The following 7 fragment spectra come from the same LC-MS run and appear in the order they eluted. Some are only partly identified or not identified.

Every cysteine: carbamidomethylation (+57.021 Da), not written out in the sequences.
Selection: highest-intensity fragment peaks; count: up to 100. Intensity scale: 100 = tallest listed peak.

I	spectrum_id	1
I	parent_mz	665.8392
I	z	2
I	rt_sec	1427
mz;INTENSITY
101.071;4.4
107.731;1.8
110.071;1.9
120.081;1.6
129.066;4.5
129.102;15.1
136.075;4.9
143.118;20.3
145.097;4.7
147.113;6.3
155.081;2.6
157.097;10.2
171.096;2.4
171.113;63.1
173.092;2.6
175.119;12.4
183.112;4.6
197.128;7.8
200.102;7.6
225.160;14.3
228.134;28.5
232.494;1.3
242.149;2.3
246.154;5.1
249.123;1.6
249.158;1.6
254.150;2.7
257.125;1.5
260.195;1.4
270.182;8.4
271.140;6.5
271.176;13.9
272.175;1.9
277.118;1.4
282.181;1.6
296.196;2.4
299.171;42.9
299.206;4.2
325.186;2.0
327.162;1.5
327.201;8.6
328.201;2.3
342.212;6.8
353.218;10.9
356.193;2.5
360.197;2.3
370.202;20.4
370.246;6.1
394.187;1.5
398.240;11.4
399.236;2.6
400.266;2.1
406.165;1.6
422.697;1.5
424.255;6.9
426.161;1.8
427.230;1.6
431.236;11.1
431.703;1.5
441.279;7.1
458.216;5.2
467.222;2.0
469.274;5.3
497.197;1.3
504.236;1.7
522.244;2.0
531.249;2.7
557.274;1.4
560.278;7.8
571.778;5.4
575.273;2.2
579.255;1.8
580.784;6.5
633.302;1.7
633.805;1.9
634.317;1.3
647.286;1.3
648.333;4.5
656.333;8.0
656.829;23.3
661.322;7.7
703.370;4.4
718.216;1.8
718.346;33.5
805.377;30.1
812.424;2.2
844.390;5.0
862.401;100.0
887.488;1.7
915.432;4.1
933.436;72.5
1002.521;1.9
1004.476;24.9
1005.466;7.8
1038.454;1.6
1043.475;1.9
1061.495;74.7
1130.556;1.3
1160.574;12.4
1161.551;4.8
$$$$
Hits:
* QAQDAIKAEAER at M+1 [tentative, 55%]
Interpreted peaks: [(101.071, "a1"), (175.119, "y1"), (200.102, "b2"), (426.161, "b4-NH3"), (497.197, "b5-NH3"), (504.236, "y4"), (557.274, "y5-H2O"), (575.273, "y5"), (656.333, "prec-H2O++"), (656.829, "prec-NH3++"), (703.370, "y6"), (887.488, "y8"), (1002.521, "y9")]

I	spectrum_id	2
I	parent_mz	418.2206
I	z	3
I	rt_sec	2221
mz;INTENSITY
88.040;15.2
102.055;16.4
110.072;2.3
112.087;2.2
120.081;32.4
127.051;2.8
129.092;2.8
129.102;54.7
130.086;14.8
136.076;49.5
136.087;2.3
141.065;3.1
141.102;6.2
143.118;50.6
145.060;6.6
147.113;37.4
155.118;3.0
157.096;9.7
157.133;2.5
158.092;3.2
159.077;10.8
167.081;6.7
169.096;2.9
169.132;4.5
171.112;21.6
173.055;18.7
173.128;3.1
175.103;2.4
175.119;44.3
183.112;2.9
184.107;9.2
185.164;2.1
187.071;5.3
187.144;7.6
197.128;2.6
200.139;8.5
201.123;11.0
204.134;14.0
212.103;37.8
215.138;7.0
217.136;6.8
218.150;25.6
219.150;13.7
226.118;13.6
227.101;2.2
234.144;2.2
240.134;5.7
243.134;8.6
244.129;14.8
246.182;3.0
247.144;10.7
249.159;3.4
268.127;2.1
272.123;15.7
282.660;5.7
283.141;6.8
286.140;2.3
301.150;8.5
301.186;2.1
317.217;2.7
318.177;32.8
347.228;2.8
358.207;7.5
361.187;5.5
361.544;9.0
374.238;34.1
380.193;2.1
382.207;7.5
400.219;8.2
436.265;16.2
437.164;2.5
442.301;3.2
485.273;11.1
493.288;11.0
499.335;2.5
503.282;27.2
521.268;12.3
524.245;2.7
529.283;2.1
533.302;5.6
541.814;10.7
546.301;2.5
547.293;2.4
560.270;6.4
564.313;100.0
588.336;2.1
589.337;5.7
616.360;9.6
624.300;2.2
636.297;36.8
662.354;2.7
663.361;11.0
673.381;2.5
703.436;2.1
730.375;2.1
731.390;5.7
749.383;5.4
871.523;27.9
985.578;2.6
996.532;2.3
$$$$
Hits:
* KATGYDLEGVAK at M+1 [fairly confident, 90%]
Modified residues: none
Interpreted peaks: [(88.040, "immonium D"), (102.055, "immonium E"), (129.102, "y1-H2O"), (130.086, "y1-NH3"), (136.076, "immonium Y"), (147.113, "y1"), (183.112, "b2-NH3"), (200.139, "b2"), (201.123, "y2-NH3"), (218.150, "y2"), (268.127, "int. EGV-H2O"), (286.140, "int. EGV"), (301.186, "b3"), (317.217, "y3"), (358.207, "b4"), (374.238, "y4"), (437.164, "int. TGYD"), (485.273, "y5-H2O"), (503.282, "y5"), (521.268, "b5"), (616.360, "y6"), (636.297, "b6"), (731.390, "y7"), (749.383, "b7")]

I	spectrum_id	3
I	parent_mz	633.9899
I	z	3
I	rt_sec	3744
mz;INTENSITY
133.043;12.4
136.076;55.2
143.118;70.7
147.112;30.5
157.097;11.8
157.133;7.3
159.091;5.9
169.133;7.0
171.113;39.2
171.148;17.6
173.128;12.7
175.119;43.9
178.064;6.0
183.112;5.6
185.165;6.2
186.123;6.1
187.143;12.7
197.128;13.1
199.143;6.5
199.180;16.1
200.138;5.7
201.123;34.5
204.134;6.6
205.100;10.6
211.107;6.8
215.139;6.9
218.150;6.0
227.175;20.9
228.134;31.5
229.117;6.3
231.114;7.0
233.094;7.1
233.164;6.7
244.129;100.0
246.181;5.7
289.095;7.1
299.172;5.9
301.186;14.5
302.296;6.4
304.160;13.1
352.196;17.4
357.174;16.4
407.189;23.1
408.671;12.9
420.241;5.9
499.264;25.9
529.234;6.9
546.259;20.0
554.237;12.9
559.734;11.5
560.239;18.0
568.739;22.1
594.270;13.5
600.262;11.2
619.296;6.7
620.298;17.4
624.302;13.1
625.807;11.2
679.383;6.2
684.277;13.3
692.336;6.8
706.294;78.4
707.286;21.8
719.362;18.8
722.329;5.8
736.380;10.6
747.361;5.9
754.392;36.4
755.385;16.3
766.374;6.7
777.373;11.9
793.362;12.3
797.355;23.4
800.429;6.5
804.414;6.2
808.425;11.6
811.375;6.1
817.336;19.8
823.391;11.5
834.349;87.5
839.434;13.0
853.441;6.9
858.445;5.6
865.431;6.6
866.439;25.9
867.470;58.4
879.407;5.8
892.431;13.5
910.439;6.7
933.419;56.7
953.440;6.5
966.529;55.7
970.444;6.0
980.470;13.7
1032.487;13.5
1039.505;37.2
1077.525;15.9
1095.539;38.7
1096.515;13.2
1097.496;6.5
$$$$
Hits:
* ITHFPTGIVVQCQNER at M+1 [confident, 99%]
Modified residues: only the fixed ones
Interpreted peaks: [(133.043, "immonium C(cam)"), (175.119, "y1"), (187.143, "a2"), (197.128, "b2-H2O"), (215.139, "b2"), (304.160, "y2"), (352.196, "b3"), (408.671, "y6-H2O++"), (499.264, "b4"), (529.234, "y4-NH3"), (546.259, "y4"), (692.336, "y12-NH3++"), (706.294, "y5"), (736.380, "b7-H2O"), (754.392, "b7"), (834.349, "y6"), (867.470, "b8"), (933.419, "y7"), (966.529, "b9"), (1032.487, "y8")]

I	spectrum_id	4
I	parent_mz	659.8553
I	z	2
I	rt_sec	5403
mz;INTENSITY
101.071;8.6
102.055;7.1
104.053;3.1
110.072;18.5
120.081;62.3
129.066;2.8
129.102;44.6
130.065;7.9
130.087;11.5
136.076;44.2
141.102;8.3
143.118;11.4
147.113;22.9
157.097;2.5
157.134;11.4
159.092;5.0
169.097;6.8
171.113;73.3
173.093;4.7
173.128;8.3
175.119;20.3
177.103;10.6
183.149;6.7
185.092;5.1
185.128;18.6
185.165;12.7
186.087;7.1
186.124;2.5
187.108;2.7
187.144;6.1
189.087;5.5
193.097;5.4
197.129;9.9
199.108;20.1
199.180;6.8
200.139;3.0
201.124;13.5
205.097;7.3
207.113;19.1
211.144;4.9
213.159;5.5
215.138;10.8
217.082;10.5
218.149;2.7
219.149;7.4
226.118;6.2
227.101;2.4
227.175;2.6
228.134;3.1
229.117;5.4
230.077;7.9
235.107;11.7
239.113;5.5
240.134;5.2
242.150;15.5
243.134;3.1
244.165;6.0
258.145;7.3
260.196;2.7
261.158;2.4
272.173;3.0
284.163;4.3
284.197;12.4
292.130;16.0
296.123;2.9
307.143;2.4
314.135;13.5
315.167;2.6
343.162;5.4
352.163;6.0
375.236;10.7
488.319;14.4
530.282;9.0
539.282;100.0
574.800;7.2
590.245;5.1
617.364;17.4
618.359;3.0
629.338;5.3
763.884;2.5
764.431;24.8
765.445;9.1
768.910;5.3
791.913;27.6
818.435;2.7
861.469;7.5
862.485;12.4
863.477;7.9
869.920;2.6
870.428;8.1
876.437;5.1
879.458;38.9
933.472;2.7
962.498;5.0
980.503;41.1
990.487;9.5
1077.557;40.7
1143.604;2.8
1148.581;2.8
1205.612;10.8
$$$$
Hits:
* LGAPTDFE(me)VTVR [doubtful, 25%]
Interpreted peaks: [(101.071, "int. GA-CO"), (120.081, "immonium F"), (129.066, "int. GA"), (141.102, "int. AP-CO"), (143.118, "a2"), (169.097, "int. AP"), (171.113, "b2"), (173.128, "int. VT-CO"), (175.119, "y1"), (189.087, "int. TD-CO"), (199.108, "int. PT"), (201.124, "int. VT"), (215.138, "int. E(me)V-CO"), (217.082, "int. TD"), (226.118, "int. GAP"), (242.150, "b3"), (243.134, "int. E(me)V"), (296.123, "int. PTD-H2O"), (314.135, "int. PTD"), (375.236, "y3"), (530.282, "y9-H2O++"), (539.282, "y9++"), (574.800, "y10++"), (617.364, "y5"), (764.431, "y6"), (879.458, "y7"), (962.498, "y8-H2O"), (980.503, "y8"), (1077.557, "y9"), (1148.581, "y10"), (1205.612, "y11")]

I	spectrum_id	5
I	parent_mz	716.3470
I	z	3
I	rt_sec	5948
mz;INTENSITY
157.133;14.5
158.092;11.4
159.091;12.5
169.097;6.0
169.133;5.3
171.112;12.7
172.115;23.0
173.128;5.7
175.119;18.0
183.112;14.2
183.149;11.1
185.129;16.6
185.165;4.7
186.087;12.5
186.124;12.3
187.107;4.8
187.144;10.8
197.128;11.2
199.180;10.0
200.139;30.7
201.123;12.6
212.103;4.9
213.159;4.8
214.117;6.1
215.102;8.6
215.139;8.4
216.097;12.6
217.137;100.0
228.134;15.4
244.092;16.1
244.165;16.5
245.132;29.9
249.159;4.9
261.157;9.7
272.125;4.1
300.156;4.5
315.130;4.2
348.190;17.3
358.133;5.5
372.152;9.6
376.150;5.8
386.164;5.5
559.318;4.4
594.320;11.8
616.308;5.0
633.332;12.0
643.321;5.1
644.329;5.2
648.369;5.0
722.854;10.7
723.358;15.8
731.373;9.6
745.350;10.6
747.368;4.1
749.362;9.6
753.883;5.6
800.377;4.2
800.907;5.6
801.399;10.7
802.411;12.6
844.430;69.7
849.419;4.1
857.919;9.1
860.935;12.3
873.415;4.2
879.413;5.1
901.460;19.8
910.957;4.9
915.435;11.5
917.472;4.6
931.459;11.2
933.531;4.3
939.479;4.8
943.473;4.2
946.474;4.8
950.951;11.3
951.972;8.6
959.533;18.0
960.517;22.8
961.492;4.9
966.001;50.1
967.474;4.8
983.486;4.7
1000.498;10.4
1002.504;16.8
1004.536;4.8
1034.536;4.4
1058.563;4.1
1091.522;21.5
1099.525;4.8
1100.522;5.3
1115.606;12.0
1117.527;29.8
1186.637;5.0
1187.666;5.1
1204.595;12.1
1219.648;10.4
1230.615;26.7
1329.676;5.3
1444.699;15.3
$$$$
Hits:
* MLADNGVDVIDAEAHFVSNK at M+2 [fairly confident, 95%]
Modified residues: none
Interpreted peaks: [(217.137, "a2"), (245.132, "b2"), (261.157, "y2"), (272.125, "int. GVD"), (300.156, "int. LAD"), (348.190, "y3"), (358.133, "int. ADNG"), (386.164, "int. DNGV"), (594.320, "y5"), (722.854, "y13++"), (723.358, "y13++ iso1"), (731.373, "y6"), (800.907, "y15++"), (802.411, "y7"), (849.419, "y16-NH3++"), (857.919, "y16++"), (915.435, "b9"), (931.459, "y8"), (950.951, "y18++"), (1002.504, "y9"), (1099.525, "y10-H2O"), (1100.522, "y10-NH3"), (1117.527, "y10"), (1230.615, "y11"), (1329.676, "y12"), (1444.699, "y13")]

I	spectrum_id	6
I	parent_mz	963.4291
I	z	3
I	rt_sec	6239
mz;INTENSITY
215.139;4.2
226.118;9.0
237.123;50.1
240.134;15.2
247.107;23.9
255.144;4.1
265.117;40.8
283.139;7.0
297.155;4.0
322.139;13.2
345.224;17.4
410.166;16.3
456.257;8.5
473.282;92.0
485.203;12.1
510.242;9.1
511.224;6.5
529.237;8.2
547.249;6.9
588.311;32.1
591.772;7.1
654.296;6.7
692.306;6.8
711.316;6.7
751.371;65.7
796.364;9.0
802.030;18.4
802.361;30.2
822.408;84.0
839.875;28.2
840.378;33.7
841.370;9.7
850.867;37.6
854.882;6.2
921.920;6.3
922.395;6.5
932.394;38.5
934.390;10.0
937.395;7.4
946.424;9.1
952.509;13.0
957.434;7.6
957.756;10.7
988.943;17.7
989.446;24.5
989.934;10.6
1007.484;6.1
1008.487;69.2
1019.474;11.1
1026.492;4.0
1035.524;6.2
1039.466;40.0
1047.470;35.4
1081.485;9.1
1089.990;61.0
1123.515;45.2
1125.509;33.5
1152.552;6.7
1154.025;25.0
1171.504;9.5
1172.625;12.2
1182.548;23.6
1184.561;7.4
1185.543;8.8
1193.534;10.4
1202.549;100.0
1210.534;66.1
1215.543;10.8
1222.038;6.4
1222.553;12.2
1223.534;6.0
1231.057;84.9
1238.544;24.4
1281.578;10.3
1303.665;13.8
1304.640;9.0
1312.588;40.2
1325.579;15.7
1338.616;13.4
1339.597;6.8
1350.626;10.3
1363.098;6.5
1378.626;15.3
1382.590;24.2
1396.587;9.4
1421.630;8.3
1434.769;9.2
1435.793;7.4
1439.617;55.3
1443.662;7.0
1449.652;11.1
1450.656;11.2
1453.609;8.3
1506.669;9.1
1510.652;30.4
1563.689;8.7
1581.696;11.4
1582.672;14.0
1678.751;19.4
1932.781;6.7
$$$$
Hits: unidentified

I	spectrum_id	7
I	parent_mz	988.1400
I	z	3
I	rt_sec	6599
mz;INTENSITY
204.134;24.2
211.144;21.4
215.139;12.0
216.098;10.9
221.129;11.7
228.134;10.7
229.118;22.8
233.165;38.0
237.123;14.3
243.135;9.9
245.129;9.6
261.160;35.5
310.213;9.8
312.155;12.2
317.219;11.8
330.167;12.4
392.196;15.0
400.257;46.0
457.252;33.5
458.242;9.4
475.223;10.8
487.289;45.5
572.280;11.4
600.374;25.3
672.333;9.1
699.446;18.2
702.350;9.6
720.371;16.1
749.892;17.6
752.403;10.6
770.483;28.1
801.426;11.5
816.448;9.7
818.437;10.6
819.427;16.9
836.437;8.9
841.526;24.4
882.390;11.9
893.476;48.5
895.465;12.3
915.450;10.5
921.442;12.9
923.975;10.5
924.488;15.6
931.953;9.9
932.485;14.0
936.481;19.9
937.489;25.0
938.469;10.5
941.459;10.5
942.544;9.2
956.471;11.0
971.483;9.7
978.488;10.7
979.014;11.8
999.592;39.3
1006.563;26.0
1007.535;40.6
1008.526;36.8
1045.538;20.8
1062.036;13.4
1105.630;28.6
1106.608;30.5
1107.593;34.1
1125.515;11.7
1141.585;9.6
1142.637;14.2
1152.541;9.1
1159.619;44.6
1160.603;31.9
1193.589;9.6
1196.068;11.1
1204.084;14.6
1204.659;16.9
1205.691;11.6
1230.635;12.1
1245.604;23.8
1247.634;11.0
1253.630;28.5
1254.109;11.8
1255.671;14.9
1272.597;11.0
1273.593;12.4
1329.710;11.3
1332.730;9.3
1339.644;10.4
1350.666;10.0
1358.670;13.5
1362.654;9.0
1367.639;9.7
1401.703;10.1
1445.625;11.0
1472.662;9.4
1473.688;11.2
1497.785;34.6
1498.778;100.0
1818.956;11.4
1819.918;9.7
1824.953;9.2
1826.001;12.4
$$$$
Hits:
* EVYFDEVKDFAECGLCGTAAVISPVGK at M+1 [confident, 99%]
Modified residues: only the fixed ones
Interpreted peaks: [(204.134, "y2"), (229.118, "b2"), (400.257, "y4"), (487.289, "y5"), (600.374, "y6"), (699.446, "y7"), (770.483, "y8"), (841.526, "y9"), (882.390, "b7"), (999.592, "y11"), (1125.515, "b9"), (1141.585, "y12-H2O"), (1159.619, "y12"), (1255.671, "y13-NH3"), (1272.597, "b10"), (1273.593, "b10 iso1"), (1329.710, "y14"), (1472.662, "b12")]

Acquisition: Proteins were cut into peptides with trypsin.